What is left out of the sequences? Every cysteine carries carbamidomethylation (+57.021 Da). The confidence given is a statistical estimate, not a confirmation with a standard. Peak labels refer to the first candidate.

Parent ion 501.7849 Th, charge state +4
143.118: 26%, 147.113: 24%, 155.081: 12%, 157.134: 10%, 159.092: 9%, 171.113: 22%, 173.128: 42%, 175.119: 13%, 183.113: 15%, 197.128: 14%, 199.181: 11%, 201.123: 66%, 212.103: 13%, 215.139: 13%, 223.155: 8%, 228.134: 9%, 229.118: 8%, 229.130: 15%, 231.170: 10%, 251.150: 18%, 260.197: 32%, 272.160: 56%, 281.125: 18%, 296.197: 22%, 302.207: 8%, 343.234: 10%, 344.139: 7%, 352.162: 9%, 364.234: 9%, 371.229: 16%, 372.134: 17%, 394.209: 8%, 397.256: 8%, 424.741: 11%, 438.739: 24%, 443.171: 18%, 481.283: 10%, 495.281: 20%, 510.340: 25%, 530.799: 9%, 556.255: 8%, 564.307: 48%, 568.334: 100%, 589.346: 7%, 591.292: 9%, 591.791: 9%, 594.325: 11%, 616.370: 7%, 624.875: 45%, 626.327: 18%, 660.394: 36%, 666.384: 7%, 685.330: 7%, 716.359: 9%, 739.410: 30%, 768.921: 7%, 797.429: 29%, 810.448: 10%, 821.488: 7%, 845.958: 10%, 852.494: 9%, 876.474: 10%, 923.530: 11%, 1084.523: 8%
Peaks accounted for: 147.113 = y1 +K | 260.197 = y2 +L | 397.256 = y3 +H | 510.340 = y4 +L | 821.488 = y7 +PVD | 568.334 = y10++ +GTR | 624.875 = y11++ +I | 660.394 = y12++ +A | 768.921 = y14++ +GC | 797.429 = y15++ +G | 845.958 = y16++ +P | 564.307 = y16+++ | 201.123 = b2 +IS | 685.330 = b7 | 183.113 = b2-H2O | 296.197 = b3-H2O | 173.128 = a2 | 143.118 = IG-CO internal | 155.081 = PG internal | 171.113 = IG internal | 197.128 = PV internal | 212.103 = PGG internal | 223.155 = LH-CO internal | 229.118 = DL internal | 251.150 = LH internal | 272.160 = IGT internal | 364.234 = LHL internal | 372.134 = PGGC internal | 443.171 = PGGCA internal | 556.255 = PGGCAI internal
Top candidate: ISLPGGCAIGTRPVDLHLK - near certain, 99%
Precursor mass error: +5.9 ppm
Backbone bonds with an ion: 12 of 18
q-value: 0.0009
Taxon: Acetivibrio thermocellus
Neutral mass: 2003.110 Da
Stretches of unproven order: I1-S2, G6-C7, G10-R12, P13-D15

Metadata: Conditions of this sample: organism: SEM1b microbial consortium (Ruminiclostridium thermocellum, Coprothermobacter proteolyticus, Methanothermobacter thermautotrophicus and others); material: cells from culture; medium: spruce cellulose medium; time: 38 h. Enzyme used for proteolysis: trypsin. Spectra from Q Exactive, fragmentation method HCD.